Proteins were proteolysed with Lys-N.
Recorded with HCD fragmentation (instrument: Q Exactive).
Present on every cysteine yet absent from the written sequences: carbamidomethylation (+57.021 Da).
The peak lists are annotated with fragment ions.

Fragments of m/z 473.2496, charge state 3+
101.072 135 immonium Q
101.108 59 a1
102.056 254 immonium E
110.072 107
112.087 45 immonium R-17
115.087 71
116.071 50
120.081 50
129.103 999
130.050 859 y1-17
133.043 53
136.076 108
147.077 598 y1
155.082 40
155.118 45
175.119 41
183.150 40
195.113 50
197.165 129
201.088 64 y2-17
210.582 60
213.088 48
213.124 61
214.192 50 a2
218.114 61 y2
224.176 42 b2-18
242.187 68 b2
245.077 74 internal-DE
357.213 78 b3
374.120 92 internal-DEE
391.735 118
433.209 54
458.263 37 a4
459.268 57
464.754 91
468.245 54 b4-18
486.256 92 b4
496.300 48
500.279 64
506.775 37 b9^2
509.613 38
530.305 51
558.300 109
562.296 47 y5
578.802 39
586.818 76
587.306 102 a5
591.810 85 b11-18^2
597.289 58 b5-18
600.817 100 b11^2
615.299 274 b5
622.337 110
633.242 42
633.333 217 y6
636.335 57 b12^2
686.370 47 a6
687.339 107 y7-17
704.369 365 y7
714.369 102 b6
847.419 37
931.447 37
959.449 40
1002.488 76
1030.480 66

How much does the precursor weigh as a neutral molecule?
Applying (m/z − 1.00728) × 3 yields 1416.727 Da.

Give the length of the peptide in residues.
13 residues in total.

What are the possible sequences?
KIDEEVAARSTAQ (firm, 99%)

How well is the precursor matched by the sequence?
The calculated m/z comes out at 473.2476, for an error of +4.3 ppm.